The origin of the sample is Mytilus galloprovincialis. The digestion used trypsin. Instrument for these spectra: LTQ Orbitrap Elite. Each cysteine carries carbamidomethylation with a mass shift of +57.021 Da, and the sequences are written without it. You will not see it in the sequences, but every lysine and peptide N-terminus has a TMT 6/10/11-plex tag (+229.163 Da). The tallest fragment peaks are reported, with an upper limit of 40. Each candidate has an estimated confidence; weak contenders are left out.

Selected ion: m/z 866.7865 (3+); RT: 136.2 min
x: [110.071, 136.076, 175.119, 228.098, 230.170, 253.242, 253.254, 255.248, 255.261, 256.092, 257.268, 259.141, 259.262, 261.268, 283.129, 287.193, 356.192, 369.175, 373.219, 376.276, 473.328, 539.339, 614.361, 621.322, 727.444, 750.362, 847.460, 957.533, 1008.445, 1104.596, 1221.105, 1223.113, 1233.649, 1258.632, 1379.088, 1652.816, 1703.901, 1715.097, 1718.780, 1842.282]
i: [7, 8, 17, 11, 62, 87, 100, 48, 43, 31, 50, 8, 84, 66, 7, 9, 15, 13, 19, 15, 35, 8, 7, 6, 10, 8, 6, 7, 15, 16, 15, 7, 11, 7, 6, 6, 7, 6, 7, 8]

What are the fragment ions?
175.119 is y1+, 373.219 is y3+, 614.361 is y5+, 727.444 is y6+, 957.533 is y8+, 1104.596 is y9+, 1233.649 is y10+, 287.193 is b1+, 621.322 is b4+, 750.362 is b5+, 1008.445 is b7+, 259.141 is y2-NH3+, 356.192 is y3-NH3+, 136.076 is Y immonium, 230.170 is cleaved tag

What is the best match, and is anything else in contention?
GYGNEEEKEFTELLQPTR
How sure: high

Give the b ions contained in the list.
b1, b4, b5 and b7.